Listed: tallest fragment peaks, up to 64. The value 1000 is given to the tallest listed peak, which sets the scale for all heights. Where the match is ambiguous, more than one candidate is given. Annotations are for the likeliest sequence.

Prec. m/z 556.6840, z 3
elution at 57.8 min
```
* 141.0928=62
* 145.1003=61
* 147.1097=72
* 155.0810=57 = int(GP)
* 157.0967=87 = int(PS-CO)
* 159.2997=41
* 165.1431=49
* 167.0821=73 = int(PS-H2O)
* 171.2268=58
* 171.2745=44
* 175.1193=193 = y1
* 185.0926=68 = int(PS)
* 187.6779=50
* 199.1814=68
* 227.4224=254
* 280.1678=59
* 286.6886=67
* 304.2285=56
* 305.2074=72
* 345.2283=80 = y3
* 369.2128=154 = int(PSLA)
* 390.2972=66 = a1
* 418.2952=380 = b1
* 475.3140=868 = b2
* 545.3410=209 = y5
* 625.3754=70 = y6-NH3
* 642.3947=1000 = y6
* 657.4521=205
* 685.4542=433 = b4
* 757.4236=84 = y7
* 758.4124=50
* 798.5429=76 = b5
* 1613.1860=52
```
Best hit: (itraq8)-LGPLLLDPSLAVR - very strong, 99%
Mods: an iTRAQ 8-plex tag on the N-terminus | Calculated monoisotopic mass: 1667.0288 Da | Share of listed intensity explained: 75% | Bond coverage: 9 of 12 | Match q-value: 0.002 | Protein: HEAT repeat-containing protein 3 (HEATR3, A0A452EWX2) | Neutral mass: 1667.030 Da | Order not shown by the fragments: P3-L4, S9-L10, A11-V12

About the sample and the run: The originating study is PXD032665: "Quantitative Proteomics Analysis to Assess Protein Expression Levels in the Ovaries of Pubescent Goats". In terms of species, the sample is from Capra hircus. Conditions of this sample: strain: Anhui white goat; material: ovary; itraq mix: prepubertal and pubertal ovaries. Digested with trypsin. Instrument used: Q Exactive HF.